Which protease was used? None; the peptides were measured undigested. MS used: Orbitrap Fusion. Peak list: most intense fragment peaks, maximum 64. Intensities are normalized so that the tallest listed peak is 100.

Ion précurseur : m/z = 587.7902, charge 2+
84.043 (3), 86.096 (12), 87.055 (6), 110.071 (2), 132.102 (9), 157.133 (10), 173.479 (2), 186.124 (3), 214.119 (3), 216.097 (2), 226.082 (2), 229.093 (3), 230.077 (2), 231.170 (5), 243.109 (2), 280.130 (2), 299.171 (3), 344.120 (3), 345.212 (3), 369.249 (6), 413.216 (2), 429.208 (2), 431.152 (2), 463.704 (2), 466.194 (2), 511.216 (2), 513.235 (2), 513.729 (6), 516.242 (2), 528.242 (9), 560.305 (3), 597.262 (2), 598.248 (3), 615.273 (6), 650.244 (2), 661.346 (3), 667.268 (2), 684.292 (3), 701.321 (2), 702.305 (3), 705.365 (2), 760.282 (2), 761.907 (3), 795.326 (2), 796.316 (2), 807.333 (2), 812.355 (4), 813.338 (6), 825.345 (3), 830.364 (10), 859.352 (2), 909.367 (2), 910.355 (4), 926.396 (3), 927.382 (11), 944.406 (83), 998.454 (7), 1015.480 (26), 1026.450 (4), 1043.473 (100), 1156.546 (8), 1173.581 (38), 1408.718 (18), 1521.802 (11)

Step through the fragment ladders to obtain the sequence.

Neutral mass 1173.566 Da (precursor m/z 587.7902, 2+).

y series, C-terminal residue first, counted from water plus a proton (19.018):
y1 132.102: +113.084 = L/I
y2 231.170: +99.068 = V
y3 345.212: +114.042 = N
y5 560.305: +215.093 = tentatively N + T, or Q + S, order unknown
Mass difference, last y ion to MH+: 614.27 = a gap of unknown composition

Reading from the N-terminal end, the b series starts at a proton (1.007):
b? 299.171: +298.164 = a gap of unknown composition
b? 413.216: +114.045 = N
b? 528.242: +115.026 = D
b? 615.273: +87.031 = S
b? 702.305: +87.032 = S
b? 830.364: +128.059 = Q
b? 944.406: +114.042 = N
b? 1043.473: +99.067 = V
Spacing between the final b ion and MH+ minus water: 113.09 = L/I

Sequence with mass gaps: <gap 298.164>NDSSQNVL. Read L as L or I.

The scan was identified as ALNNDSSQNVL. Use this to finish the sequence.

ALN weighs 298.164, for the gap of 298.164.
Total: 1173.563 Da calculated, 1173.566 Da from the precursor.

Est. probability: 0.99
Marked peaks: 84.043 Imm-Q-NH3 | 86.096 Imm-L/I | 87.055 Imm-N | 132.102 y_1+ | 157.133 a_2+ | 186.124 internal NV-CO | 214.119 internal NV | 216.097 internal SQ | 229.093 internal NN | 230.077 internal ND | 231.170 y_2+ | 243.109 internal QN | 299.171 b_3+ | 344.120 internal NND | 345.212 y_3+ | 413.216 b_4+ | 429.208 internal SQNV | 431.152 internal NNDS | 511.216 b_5-NH3+ | 528.242 b_5+ | 560.305 y_5+ | 597.262 b_6-H2O+ | 598.248 b_6-NH3+ | 615.273 b_6+ | 684.292 b_7-H2O+ | 702.305 b_7+ | 812.355 b_8-H2O+ | 813.338 b_8-NH3+ | 830.364 b_8+ | 926.396 b_9-H2O+ | 927.382 b_9-NH3+ | 944.406 b_9+ | 1015.480 a_10+ | 1026.450 b_10-NH3+ | 1043.473 b_10+